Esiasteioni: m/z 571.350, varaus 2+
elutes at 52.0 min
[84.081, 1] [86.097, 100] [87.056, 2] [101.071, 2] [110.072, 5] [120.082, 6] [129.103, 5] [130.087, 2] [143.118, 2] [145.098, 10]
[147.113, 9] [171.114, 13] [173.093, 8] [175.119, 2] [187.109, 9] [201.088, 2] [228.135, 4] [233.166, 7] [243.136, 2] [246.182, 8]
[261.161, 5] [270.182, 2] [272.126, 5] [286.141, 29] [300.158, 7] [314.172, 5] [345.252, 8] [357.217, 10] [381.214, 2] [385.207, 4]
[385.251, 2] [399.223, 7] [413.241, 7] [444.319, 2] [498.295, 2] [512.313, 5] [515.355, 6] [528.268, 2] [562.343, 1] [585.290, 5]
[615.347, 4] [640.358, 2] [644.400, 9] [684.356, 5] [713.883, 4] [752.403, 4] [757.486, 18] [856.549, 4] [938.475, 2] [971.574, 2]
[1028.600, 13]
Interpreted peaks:
147.113	y1
246.182	y2
345.252	y3
444.319	y4
515.355	y5
644.400	y6
757.486	y7
856.549	y8
971.574	y9
1028.600	y10
171.114	b2
286.141	b3
385.207	b4
498.295	b5
129.103	y1-H2O
130.087	y1-NH3
143.118	a2
357.217	a4
562.343	precursor-H2O++
173.093	int EA-CO
201.088	int EA
243.136	int LE
270.182	int AVV
272.126	int GDV
300.158	int EAV
314.172	int LEA
399.223	int EAVV
413.241	int VLEA
84.081	imm K-NH3
86.097	imm L/I
Rank 1: IGDVLEAVVVK (0.99)
Mods: none
Monoisotopic mass: 1140.6754 Da
Matched intensity: 77%
Cleavages seen: 10 of 10
Taxon: Dictyostelium discoideum
Observed mass: 1140.685 Da

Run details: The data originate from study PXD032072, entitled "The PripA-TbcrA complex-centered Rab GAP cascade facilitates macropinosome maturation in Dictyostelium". Species: Dictyostelium discoideum. Anti-GFP immunoprecipitation from cell lysates, SDS-PAGE, lane cut into three slices, in-gel trypsin digestion; Easy-nLC1000 C18 120 min gradient, Q Exactive top-15 DDA HCD. Proteolysis was carried out with trypsin. Precursors were fragmented using HCD; instrument: Q Exactive.